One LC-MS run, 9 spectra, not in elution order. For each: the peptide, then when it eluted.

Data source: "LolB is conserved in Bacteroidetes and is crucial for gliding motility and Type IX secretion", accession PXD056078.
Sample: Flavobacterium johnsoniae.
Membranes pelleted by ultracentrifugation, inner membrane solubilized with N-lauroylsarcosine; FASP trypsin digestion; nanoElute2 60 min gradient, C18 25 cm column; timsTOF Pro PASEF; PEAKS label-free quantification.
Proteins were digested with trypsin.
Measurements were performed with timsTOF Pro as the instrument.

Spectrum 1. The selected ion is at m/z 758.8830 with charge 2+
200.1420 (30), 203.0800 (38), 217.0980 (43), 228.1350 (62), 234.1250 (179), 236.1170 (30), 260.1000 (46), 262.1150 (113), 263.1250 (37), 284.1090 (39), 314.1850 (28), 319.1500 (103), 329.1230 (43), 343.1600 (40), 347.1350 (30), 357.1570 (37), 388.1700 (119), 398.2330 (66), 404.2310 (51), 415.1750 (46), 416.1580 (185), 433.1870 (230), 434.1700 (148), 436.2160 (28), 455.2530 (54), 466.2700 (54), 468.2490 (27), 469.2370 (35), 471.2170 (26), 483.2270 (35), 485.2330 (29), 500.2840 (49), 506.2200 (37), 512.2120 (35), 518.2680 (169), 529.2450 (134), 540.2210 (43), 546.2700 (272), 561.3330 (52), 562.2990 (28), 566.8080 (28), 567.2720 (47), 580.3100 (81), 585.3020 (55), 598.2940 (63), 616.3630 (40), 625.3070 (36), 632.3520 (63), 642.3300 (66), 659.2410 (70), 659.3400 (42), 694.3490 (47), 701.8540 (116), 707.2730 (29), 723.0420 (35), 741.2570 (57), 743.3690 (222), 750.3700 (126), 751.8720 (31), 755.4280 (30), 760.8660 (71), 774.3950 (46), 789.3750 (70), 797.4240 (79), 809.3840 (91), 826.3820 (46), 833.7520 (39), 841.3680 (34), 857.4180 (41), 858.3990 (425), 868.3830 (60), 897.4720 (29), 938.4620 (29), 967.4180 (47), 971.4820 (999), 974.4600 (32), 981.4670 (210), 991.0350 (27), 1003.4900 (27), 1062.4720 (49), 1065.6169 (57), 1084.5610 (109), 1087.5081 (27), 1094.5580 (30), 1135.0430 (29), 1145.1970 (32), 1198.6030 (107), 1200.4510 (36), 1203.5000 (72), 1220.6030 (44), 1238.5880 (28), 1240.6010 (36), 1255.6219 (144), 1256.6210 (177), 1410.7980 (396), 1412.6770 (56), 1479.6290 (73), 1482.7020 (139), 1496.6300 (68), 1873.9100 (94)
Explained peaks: 228.14: internal NI, 234.13: a2, 262.12: b2, 415.18: b4-H2O, 416.16: b4-NH3, 433.19: b4, 466.27: y4, 506.22: internal LDYN, 518.27: a5, 529.25: b5-NH3, 546.27: b5, 562.30: y5-H2O, 580.31: y5, 642.33: b6-NH3, 659.34: b6, 701.85: y12++, 743.37: y6, 750.37: precursor-NH3++, 841.37: y7-NH3, 858.40: y7, 971.48: y8, 1084.56: y9, 1198.60: y10, 1238.59: y11-NH3, 1255.62: y11, 1256.62: y11 M+1
ID: NFGNILDYNFTAK [90%]
Retention time: 46.0 min

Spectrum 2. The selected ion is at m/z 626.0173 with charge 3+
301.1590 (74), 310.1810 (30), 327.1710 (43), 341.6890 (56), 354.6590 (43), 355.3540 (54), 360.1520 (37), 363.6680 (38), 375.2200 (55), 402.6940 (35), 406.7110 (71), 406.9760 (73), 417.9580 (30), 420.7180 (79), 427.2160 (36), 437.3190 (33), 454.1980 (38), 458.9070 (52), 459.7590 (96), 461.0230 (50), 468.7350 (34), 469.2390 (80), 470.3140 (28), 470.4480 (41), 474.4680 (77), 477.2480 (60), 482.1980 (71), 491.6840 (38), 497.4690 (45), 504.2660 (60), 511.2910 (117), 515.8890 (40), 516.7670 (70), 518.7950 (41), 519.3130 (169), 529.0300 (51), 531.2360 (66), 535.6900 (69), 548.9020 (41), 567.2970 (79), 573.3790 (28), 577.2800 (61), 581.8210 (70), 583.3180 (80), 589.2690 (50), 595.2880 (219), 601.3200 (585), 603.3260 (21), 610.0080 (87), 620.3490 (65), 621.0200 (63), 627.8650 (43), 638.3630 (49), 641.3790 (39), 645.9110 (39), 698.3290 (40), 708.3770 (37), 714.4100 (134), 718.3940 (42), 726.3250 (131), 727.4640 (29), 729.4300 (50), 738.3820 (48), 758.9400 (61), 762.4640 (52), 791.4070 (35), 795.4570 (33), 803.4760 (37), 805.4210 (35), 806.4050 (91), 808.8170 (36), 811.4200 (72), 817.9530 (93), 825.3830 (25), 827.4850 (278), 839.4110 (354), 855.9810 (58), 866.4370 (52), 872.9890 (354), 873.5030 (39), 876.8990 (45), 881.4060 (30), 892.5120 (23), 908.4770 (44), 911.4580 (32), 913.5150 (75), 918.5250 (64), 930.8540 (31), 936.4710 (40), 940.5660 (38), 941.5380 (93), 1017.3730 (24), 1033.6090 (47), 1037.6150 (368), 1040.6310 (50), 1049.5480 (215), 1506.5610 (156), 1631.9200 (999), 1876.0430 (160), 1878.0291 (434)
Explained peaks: 301.16: y5++, 354.66: b6-H2O++, 360.15: b3, 363.67: b6++, 375.22: y3, 468.74: b8++, 482.20: internal DTQH, 504.27: y4, 516.77: b9-NH3++, 519.31: y9++, 581.82: b10++, 583.32: y5-H2O, 589.27: b5, 601.32: y5, 620.35: precursor-NH3+++, 638.36: b11++, 698.33: a6, 714.41: y6, 726.33: b6, 758.94: y13++, 811.42: a7, 827.49: y7, 839.41: b7, 872.99: y15++, 936.47: b8, 940.57: y8, 1037.62: y9, 1049.55: b9, 1631.92: y14
ID: MIDTQHLPIILPEVEK [99%]
Retention time: 46.5 min

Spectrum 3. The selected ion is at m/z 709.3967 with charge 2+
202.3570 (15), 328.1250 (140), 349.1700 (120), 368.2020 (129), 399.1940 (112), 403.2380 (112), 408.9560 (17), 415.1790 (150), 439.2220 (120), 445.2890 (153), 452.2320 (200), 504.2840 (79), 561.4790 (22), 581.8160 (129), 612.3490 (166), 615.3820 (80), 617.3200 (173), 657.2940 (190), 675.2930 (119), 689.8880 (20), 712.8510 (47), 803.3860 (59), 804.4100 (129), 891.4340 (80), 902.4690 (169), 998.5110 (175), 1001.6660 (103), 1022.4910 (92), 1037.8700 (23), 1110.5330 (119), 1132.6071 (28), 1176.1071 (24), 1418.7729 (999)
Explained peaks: 349.17: y3, 403.24: b4, 581.82: y10++, 615.38: b6, 617.32: y11++, 803.39: y7, 902.47: y8, 998.51: y9-NH3
ID: AIAFLVPNKDSDK [90%]
Retention time: 32.5 min

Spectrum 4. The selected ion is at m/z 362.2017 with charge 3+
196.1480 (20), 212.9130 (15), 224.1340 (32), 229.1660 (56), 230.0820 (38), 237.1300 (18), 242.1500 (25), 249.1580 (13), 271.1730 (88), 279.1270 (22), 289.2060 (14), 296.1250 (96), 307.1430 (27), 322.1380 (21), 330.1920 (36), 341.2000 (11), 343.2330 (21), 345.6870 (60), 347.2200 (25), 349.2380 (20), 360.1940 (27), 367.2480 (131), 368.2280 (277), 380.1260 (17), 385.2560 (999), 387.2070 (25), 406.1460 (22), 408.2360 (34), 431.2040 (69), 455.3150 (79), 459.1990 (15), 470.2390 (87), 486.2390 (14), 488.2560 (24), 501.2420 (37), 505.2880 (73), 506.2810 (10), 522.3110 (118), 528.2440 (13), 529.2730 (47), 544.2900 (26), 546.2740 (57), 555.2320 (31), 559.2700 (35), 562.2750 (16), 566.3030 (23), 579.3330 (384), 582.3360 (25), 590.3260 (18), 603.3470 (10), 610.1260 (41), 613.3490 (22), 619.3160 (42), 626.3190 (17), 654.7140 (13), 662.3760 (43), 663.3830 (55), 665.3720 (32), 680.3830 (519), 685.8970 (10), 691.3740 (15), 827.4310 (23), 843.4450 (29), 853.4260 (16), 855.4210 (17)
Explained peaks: 242.15: b2, 271.17: y2-NH3, 322.14: internal YTG, 368.23: y3-NH3, 385.26: y3, 387.21: b3-H2O, 459.20: internal YTGH, 488.26: b4-H2O, 505.29: y4-NH3, 522.31: y4, 579.33: y5, 662.38: y6-H2O, 680.38: y6, 843.45: y7
ID: QIYTGHPLR [99%]
Retention time: 17.2 min

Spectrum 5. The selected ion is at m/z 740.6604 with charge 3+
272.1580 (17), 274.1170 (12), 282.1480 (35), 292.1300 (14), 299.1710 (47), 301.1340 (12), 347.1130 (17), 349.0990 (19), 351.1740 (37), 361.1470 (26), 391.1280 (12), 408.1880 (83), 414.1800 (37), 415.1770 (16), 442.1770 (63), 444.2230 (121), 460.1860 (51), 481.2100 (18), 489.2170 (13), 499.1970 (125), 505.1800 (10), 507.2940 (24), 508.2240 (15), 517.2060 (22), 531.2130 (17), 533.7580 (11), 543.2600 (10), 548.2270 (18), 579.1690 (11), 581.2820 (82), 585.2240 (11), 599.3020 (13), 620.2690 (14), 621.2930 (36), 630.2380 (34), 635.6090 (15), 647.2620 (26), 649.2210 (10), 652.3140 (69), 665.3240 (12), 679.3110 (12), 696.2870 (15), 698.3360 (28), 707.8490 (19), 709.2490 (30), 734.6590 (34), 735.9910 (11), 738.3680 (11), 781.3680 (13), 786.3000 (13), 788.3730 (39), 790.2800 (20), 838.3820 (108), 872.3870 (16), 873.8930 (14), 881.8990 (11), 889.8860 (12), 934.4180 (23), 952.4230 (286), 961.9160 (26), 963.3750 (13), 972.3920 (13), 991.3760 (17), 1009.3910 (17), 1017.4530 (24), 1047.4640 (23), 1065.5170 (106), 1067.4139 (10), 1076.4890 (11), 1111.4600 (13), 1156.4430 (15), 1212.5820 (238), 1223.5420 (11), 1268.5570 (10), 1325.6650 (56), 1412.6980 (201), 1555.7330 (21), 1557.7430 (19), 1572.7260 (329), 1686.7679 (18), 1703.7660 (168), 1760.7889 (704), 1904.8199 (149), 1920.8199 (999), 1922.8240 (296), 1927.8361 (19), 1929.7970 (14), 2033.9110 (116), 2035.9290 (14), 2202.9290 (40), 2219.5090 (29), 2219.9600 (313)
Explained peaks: 272.16: a3, 282.15: b3-H2O, 349.10: internal C(cam)GM, 442.18: b4-H2O, 444.22: y4, 460.19: b4, 489.22: a5, 499.20: b5-H2O, 508.22: internal C(cam)SLF, 517.21: b5, 581.28: y5, 630.24: b6-H2O, 652.31: y6, 698.34: y13-NH3++, 734.66: precursor-H2O+++, 781.37: y7, 790.28: b7-H2O, 838.38: y8, 872.39: y16-NH3++, 934.42: y9-H2O, 952.42: y9, 1017.45: y18++, 1065.52: y10, 1212.58: y11, 1268.56: b11, 1325.67: y12, 1412.70: y13, 1572.73: y14, 1686.77: y15-NH3, 1703.77: y15, 1760.79: y16, 1920.82: y17, 2033.91: y18, 2219.96: precursor
ID: EGIC(cam)GMC(cam)SLFINGEAHGPDR [99%]
Retention time: 40.4 min

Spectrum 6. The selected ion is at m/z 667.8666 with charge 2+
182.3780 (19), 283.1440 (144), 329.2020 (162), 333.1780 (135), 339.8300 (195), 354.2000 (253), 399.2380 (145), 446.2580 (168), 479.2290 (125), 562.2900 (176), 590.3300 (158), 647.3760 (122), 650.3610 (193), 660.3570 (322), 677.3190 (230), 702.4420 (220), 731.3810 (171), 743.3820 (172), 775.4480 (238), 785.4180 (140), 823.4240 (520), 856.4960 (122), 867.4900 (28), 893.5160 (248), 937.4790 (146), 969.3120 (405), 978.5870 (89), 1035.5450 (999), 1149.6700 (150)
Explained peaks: 333.18: y3, 399.24: b3, 446.26: y4, 660.36: y6, 823.42: y7
ID: WLVLYDVIADK [99%]
Retention time: 53.7 min

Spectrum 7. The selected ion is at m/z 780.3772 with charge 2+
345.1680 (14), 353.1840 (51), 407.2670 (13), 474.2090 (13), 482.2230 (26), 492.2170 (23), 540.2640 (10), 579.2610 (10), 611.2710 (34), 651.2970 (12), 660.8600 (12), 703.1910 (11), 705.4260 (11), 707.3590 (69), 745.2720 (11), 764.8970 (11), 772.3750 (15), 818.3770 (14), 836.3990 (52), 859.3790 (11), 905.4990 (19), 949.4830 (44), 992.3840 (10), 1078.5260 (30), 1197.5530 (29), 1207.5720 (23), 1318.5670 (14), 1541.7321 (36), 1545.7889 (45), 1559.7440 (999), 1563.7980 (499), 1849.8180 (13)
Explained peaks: 353.18: b3, 482.22: b4, 611.27: b5, 707.36: y6, 818.38: y7-H2O, 836.40: y7, 949.48: y8, 1078.53: y9, 1197.55: b10, 1207.57: y10, 1559.74: precursor
ID: (pyro)-QIQEELESKEESK [98%]
Retention time: 26.9 min

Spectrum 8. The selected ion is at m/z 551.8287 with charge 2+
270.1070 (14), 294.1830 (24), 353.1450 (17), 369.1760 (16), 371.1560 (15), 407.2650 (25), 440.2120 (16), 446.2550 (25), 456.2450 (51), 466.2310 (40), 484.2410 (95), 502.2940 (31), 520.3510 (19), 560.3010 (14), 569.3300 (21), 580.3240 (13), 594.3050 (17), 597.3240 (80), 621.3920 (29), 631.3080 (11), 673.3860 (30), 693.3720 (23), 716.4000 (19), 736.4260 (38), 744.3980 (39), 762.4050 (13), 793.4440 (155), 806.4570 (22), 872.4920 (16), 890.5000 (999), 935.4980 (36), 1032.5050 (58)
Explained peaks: 270.11: internal PGD, 294.18: y2, 371.16: internal PGDT, 407.27: y3, 484.24: internal PGDTL, 502.29: y9++, 520.35: y4, 597.32: internal PGDTLI, 621.39: y5, 736.43: y6, 793.44: y7, 872.49: y8-H2O, 890.50: y8
ID: VLPGDTLIFK [99%]
Probable second peptide in the scan: APEIVFNWK/2 at m/z 552.30, with 594.31: y4, 693.37: y5, 806.46: y6, 935.50: y7
Retention time: 42.1 min

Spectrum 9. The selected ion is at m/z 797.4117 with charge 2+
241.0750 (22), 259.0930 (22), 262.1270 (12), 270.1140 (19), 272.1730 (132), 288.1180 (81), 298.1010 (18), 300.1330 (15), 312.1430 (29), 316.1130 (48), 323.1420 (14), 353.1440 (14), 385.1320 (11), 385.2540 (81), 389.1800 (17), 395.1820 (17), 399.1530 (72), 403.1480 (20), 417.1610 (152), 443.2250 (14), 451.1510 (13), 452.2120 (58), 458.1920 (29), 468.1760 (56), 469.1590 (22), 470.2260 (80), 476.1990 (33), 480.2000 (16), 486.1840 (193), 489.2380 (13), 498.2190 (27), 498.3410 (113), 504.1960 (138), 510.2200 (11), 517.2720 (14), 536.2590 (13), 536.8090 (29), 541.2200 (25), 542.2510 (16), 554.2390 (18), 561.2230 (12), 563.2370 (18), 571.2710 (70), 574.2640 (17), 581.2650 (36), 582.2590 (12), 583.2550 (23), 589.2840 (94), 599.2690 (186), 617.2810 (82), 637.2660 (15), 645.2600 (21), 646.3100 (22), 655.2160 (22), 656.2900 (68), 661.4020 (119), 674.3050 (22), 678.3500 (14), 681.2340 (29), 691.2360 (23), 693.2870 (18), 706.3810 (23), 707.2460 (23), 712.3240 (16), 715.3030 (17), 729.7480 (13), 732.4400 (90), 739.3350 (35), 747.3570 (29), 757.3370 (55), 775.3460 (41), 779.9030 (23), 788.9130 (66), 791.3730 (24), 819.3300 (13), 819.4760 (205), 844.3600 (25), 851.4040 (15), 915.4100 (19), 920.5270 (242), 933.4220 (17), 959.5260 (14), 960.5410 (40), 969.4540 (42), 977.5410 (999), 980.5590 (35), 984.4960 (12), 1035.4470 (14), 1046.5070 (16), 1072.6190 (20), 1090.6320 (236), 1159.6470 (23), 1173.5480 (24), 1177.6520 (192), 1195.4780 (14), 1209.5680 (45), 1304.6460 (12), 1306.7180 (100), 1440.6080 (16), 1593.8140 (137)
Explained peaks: 259.09: internal EE, 272.17: y2, 288.12: b3, 316.11: internal GEE, 385.25: y3, 399.15: b4-H2O, 403.15: internal GEES, 417.16: b4, 476.20: a5, 486.18: b5-H2O, 498.34: y4, 504.20: b5, 536.81: y10-H2O++, 589.28: a6, 599.27: b6-H2O, 617.28: b6, 646.31: a7, 656.29: b7-H2O, 661.40: y5, 674.31: b7, 732.44: y6, 747.36: a8, 757.34: b8-H2O, 775.35: b8, 819.48: y7, 844.36: b9-H2O, 915.41: b10-H2O, 920.53: y8, 933.42: b10, 959.53: y9-H2O, 977.54: y9, 1072.62: y10-H2O, 1090.63: y10, 1159.65: y11-H2O, 1177.65: y11, 1209.57: b12, 1304.65: b13-H2O, 1306.72: y12, 1593.81: precursor
ID: TGEESIGTSAYLLPR [99%]
Retention time: 37.6 min